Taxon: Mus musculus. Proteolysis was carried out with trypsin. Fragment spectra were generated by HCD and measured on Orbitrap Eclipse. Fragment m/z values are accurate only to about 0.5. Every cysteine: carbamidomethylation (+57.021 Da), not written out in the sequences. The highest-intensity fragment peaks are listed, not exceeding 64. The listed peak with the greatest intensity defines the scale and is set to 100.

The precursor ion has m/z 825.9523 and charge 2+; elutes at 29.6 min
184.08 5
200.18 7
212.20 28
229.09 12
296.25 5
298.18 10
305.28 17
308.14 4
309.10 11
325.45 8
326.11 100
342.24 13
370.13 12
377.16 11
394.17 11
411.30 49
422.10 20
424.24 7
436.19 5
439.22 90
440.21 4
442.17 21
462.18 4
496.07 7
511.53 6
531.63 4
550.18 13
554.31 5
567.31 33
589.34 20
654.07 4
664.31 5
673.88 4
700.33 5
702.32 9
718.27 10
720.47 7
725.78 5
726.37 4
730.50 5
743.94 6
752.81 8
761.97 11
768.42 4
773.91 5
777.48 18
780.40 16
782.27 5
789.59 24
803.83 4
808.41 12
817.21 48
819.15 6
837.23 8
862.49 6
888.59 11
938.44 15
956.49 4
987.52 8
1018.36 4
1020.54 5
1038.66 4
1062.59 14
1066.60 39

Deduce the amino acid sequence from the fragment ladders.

From precursor m/z 825.9523 and charge 2+, the neutral mass comes to 1649.890 Da.

y ladder as read from the C-terminus, with water plus a proton (19.018) as the base:
y(n) 305.28: +286.26 = unidentified residues
y(n) 442.17: +136.89 = H
y(n) 589.34: +147.17 = F
y(n) 718.27: +128.93 = E
y(n) 888.59: +170.32 = a gap consistent with A + V, or G + L/I
y(n) 987.52: +98.93 = V
From the final y ion to the full peptide (MH+): 663.38 = unidentified residues

Series: b; read from: N-terminus; start: a proton (1.007):
b2 212.20: +211.19 = a gap consistent with N + P
b3 326.11: +113.91 = N
b4 439.22: +113.11 = L/I
b5 567.31: +128.09 = K/Q
b6 664.31: +97.00 = P
b8 862.49: +198.18 = a gap consistent with P + T, or V + V
b10 1062.59: +200.10 = a gap consistent with A + E, or L/I + S, or T + V

Given the precursor mass, the b ion at 862.49 and the y ion at 888.59 break bonds that are 99.18 apart: V
Given the precursor mass, the b ion at 862.49 and the y ion at 718.27 break bonds that are 71.14 apart: A

From these steps alone: [211.19 Da]NL(K/Q)PVVAEFH[286.26 Da]. L is written for L/I.

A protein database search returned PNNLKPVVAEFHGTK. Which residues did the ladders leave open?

211.19 Da is PN, whose residues add up to 211.096.
286.26 Da is GTK, whose residues add up to 286.164.
Calculated mass 1649.889 Da; observed 1649.890 Da.

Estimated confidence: 99%
Peak assignments:
  305.28 y3
  442.17 y4
  589.34 y5
  718.27 y6
  888.59 y8
  987.52 y9
  720.47 y13(2+)
  777.48 y14(2+)
  212.20 b2
  326.11 b3
  439.22 b4
  567.31 b5
  664.31 b6
  862.49 b8
  1062.59 b10
  424.24 y4-H2O
  700.33 y6-H2O
  1066.60 y10-H2O
  308.14 b3-H2O
  309.10 b3-NH3
  422.10 b4-NH3
  550.18 b5-NH3
  184.08 a2
  298.18 a3
  411.30 a4
  817.21 precursor-H2O(2+)
  440.21 b4 M+1